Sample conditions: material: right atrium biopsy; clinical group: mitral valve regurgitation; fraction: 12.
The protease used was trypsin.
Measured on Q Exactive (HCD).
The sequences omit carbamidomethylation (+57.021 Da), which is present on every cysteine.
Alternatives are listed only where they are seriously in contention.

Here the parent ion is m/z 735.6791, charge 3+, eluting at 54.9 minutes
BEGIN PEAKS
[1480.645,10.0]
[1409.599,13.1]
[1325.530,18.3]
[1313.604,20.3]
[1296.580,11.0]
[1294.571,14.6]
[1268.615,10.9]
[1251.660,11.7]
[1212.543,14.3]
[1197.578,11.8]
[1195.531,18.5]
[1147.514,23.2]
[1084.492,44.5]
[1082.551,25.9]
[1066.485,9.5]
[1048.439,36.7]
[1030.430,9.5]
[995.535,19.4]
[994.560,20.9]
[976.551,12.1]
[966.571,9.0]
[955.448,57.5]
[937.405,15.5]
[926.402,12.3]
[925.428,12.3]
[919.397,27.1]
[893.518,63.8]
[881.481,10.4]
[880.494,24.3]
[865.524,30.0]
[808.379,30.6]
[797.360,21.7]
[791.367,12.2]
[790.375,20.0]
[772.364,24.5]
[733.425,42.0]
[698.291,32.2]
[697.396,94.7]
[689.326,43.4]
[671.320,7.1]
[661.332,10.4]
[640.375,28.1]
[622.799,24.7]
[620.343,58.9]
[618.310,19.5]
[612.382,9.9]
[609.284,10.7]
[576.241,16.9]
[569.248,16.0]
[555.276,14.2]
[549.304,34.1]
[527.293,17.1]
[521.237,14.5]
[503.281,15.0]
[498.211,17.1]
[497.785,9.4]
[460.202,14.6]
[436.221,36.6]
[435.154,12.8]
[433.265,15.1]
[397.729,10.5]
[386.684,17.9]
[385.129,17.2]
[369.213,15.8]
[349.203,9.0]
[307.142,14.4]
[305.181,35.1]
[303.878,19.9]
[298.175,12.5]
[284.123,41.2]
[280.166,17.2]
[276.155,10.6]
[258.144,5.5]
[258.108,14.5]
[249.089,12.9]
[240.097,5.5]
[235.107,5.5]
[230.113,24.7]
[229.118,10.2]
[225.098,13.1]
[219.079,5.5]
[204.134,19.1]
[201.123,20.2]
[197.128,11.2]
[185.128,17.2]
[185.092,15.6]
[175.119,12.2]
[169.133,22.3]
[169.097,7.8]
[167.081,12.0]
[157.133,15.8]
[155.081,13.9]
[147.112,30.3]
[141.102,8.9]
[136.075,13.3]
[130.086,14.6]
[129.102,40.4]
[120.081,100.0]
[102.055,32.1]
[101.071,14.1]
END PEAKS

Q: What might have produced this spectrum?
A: KADCTITM[Oxidation]ADSDFLALMTGK, probability 99%

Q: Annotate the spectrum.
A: 120.081 = imm F | 129.102 = y(1)-H2O | 130.086 = y(1)-NH3 | 147.112 = y(1) | 204.134 = y(2) | 305.181 = y(3) | 386.684 = b(7)-H2O(2+) | 435.154 = internal TM[Oxidation]AD | 436.221 = y(4) | 460.202 = b(8)-H2O(2+) | 549.304 = y(5) | 576.241 = b(5) | 620.343 = y(6) | 661.332 = a(6) | 671.320 = b(6)-H2O | 689.326 = b(6) | 733.425 = y(7) | 772.364 = b(7)-H2O | 790.375 = b(7) | 880.494 = y(8) | 919.397 = b(8)-H2O | 937.405 = b(8) | 1082.551 = y(10) | 1197.578 = y(11) | 1268.615 = y(12) | 1325.530 = b(12)

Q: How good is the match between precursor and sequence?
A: Calculated m/z: 735.6794; error: -0.4 ppm.

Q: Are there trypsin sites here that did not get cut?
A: Missed sites: 1, after K1.

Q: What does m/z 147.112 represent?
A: The signal at m/z 147.112 corresponds to y(1), namely the last residue (K), charge 1+.